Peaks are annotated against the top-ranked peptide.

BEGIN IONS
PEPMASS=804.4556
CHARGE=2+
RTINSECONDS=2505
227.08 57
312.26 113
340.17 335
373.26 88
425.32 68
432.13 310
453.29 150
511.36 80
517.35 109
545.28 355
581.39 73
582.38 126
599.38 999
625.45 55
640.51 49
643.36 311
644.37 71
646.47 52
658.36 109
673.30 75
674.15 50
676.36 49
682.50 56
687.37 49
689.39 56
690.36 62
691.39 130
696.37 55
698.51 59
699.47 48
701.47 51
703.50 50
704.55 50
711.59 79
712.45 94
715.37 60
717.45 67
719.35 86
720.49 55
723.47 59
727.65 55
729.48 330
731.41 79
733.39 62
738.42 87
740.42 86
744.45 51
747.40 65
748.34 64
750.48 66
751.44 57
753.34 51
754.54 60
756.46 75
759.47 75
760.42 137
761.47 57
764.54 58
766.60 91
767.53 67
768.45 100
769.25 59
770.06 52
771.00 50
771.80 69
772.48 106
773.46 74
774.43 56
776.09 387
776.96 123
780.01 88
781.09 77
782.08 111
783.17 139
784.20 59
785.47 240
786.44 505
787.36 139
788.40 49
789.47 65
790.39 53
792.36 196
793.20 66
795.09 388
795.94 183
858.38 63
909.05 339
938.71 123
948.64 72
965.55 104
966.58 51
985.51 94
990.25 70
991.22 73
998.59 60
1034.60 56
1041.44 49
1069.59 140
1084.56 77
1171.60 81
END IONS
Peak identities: y7 at 643.36 | y8 at 756.46 | y10 at 985.51 | y11 at 1084.56 | y12 at 1171.60 | b7 at 738.42 | b9 at 965.55 | parent-H2O 2+ at 795.09 | y7 isotope at 644.37 | b9 isotope at 966.58
Possible peptides:
* LPIISVDNLPPASSGK (0.85)
Calculated mass: 1606.8930 Da
Explained intensity: 12%
Neutral mass: 1606.897 Da
Termini: one end was not made by the enzyme

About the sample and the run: Sample conditions: run type: standard; material: synthetic tryptic peptide pool. Fragment spectra were generated by CID and measured on Orbitrap Fusion ETD. Fragment m/z values are accurate only to about 0.5. The peptides are synthetic standards.